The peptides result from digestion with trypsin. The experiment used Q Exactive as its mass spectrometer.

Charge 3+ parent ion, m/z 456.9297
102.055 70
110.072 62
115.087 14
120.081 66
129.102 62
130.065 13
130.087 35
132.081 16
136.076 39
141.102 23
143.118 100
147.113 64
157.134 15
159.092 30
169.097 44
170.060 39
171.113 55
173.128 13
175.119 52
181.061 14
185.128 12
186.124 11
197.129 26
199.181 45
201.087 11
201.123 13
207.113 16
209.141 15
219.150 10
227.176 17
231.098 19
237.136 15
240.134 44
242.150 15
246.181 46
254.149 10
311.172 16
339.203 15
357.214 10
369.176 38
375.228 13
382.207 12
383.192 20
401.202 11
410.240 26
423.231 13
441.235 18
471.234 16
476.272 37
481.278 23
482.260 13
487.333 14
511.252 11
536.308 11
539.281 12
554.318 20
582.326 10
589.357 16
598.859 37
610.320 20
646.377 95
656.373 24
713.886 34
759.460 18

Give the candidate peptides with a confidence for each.
#1 VAAPAAELGLTEVK | 0.99

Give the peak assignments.
143.118 [a2+]; 646.377 [y6+]; 102.055 [Imm-E]; 147.113 [y1+]; 129.102 [y1-H2O+]; 171.113 [b2+]; 246.181 [y2+]; 240.134 [internal-AAP]; 369.176 [internal-PAAE]; 476.272 [y4+]; 130.087 [y1-NH3+]; 410.240 [b5+]; 481.278 [b6+]; 610.320 [b7+]; 759.460 [y7+]; 589.357 [y5+]; 311.172 [internal-AAPA]; 339.203 [b4+]; 242.150 [b3+]; 482.260 [internal-PAAEL]; 375.228 [y3+]; 539.281 [internal-PAAELG]; 401.202 [internal-GLTE]; 357.214 [y3-H2O+]; 582.326 [a7+]

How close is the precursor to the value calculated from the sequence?
Compared with the calculated m/z (456.9293), the error amounts to +0.9 ppm.